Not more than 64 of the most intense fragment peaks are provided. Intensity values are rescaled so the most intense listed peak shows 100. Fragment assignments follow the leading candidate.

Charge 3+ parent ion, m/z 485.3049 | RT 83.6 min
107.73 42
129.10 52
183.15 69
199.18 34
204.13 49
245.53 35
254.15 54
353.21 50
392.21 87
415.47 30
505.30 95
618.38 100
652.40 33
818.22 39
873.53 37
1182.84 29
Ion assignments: y1-H2O+ = 129.10, y2+ = 204.13, b3-H2O+ = 254.15, b4-H2O+ = 353.21, y4+ = 392.21, y5+ = 505.30, y6+ = 618.38, b7+ = 652.40, y9+ = 873.53
Putative peptide: LSAVPLAAILLSTGK
Posterior probability: 0.90
Error: +0.9 ppm
Explained intensity: 67%
Bonds covered: 6 of 14
Protein match: Phosphotransferase (ASPBRDRAFT_129535, A0A1L9UE40)
Residues: 407-421
Species: Aspergillus brasiliensis
Stretches of unproven order: L1-L6, A8-I9, S12-T13, G14-K15

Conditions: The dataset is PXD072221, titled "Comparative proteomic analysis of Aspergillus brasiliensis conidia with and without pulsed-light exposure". Origin (species): Aspergillus brasiliensis CBS 101740. Proteins briefly migrated in SDS-PAGE, excised as a single band, cysteines alkylated, trypsin digested; label-free LC-MS/MS on a Q Exactive HF. Conditions of this sample: strain: CBS 101740; material: conidia; treatment: pulsed light; dose: 1.24 J/cm2. Digested with trypsin. MS instrument: Q Exactive HF.